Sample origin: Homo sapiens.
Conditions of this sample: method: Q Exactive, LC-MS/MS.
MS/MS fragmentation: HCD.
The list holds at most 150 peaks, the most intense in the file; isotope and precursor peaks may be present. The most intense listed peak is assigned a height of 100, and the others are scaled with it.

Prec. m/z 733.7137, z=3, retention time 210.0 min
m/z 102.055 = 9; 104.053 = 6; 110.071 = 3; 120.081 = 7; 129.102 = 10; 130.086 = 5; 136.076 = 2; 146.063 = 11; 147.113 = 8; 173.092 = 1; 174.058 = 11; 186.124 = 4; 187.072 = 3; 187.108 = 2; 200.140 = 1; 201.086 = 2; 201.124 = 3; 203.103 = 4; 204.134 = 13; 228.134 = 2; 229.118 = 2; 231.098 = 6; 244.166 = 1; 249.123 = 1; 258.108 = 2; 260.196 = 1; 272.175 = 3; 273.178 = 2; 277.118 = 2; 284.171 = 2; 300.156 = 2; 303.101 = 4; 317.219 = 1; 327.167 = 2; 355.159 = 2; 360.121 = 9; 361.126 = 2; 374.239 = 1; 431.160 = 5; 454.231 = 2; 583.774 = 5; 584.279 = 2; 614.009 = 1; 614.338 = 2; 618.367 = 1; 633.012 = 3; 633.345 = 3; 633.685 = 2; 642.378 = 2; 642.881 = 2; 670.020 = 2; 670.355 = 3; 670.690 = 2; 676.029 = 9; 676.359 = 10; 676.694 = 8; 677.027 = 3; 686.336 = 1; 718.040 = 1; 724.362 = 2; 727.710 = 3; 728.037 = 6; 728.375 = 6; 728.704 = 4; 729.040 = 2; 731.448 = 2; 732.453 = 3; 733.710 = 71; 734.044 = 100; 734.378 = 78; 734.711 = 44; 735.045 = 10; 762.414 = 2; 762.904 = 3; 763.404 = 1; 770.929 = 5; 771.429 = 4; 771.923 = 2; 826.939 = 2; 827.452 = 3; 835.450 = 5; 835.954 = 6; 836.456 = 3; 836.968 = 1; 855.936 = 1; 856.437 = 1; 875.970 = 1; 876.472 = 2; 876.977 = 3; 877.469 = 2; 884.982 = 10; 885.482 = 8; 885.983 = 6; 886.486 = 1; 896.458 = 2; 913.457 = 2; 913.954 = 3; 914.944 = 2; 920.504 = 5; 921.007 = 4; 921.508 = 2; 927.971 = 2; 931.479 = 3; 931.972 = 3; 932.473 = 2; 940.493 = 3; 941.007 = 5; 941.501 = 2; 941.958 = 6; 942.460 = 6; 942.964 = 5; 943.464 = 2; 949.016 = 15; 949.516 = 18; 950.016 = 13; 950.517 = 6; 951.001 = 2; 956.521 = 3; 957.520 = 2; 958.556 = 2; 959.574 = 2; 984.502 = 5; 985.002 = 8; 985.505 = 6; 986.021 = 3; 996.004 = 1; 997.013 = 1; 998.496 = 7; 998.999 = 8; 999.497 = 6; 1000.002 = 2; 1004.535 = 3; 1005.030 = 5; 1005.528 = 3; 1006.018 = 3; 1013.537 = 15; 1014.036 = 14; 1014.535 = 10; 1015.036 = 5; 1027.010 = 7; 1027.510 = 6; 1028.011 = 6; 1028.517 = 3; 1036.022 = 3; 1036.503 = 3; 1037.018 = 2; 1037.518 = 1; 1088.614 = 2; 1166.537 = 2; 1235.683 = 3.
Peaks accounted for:
y1	147.113
y2	204.134
y3	317.219
y4	374.239
y12++	642.378
y15++	770.929
y16++	835.450
y17++	884.982
y18++	920.504
y18+++	614.009
y19++	949.016
y19+++	633.012
y20++	1013.537
y20+++	676.029
b1	174.058
b2	303.101
b3	360.121
b4	431.160
b18++	941.958
b19++	998.496
b20++	1027.010
y1-H2O	129.102
y1-NH3	130.086
y2-H2O	186.124
y2-NH3	187.108
y15-NH3++	762.414
y16-NH3++	826.939
y17-NH3++	876.472
y20-H2O++	1004.535
y20-NH3++	1005.030
a1	146.063
prec-H2O+++	727.710
prec-NH3+++	728.037
prec+++	733.710
internal EA-CO	173.092
internal EG	187.072
internal LN-CO	200.140
internal EA	201.086
internal VE-CO	201.124
internal LN	228.134
internal VE	229.118
internal EGA	258.108
internal AVE	300.156
E immonium	102.055
M immonium	104.053
b3 M+1	361.126
y18+++ M+1	614.338
y19+++ M+1	633.345
y19+++ M+2	633.685
y12++ M+1	642.881
y20+++ M+1	676.359
y20+++ M+2	676.694
y20+++ M+3	677.027
prec-NH3+++ M+1	728.375
prec-NH3+++ M+2	728.704
prec-NH3+++ M+3	729.040
prec+++ M+1	734.044
prec+++ M+2	734.378
prec+++ M+3	734.711
y15++ M+1	771.429
y16++ M+1	835.954
y16++ M+2	836.456
y17-NH3++ M+1	876.977
y17++ M+1	885.482
y17++ M+2	885.983
y17++ M+3	886.486
y18++ M+1	921.007
y18++ M+2	921.508
b18++ M+1	942.460
b18++ M+2	942.964
b18++ M+3	943.464
y19++ M+1	949.516
y19++ M+2	950.016
y19++ M+3	950.517
b19++ M+1	998.999
b19++ M+2	999.497
b19++ M+3	1000.002
y20-NH3++ M+1	1005.528
y20++ M+1	1014.036
y20++ M+2	1014.535
y20++ M+3	1015.036
b20++ M+1	1027.510
b20++ M+2	1028.011
b20++ M+3	1028.517
Top hit: [Acetyl]-MEGAVEAGERAAREVLNGLGK (very high)
Cleavages seen: 11 of 20
From protein: Amine oxidase [flavin-containing] A (MAOA, P21397)
Observed mass: 2198.119 Da